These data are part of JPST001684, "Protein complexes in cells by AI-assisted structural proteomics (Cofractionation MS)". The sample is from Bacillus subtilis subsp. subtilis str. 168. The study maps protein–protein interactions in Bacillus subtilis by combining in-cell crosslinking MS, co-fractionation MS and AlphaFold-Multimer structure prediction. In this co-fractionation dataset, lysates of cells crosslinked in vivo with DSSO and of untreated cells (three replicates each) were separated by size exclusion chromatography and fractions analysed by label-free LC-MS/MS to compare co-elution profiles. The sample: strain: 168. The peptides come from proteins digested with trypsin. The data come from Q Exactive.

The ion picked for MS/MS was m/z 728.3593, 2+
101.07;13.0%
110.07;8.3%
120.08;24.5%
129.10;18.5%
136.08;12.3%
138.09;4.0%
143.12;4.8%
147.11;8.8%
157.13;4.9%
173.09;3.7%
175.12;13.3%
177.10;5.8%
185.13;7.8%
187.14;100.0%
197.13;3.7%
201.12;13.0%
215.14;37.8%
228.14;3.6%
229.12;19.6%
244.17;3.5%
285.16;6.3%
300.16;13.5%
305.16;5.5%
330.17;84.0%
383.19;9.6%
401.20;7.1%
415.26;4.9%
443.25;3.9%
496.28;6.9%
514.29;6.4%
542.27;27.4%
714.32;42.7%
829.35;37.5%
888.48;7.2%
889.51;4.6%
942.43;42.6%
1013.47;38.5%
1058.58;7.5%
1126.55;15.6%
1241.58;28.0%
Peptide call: TLDLAIDGDGYFR
Conf.: very high, 99%
Close rivals: none in contention
Mods: none | Chemical formula: C65H98N16O22 | Precursor mass error: -0.1 ppm | Backbone bonds with an ion: 8 of 12 | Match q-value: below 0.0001 | Protein match: Flagellar basal-body rod protein FlgG (flgG, P23446) | Location: 91-103 | Species: Bacillus subtilis | Measured neutral mass: 1454.704 Da
Identified fragments:
175.12: y1
542.27: y4
714.32: y6
829.35: y7
942.43: y8
1013.47: y9
1126.55: y10
1241.58: y11
215.14: b2
330.17: b3
443.25: b4
514.29: b5
305.16: y2-17
197.13: b2-18
496.28: b5-18
187.14: a2
415.26: a4
157.13: int. LA-28
185.13: int. LA
201.12: int. LD-28
229.12: int. LD
300.16: int. DLA
120.08: immonium F
136.08: immonium Y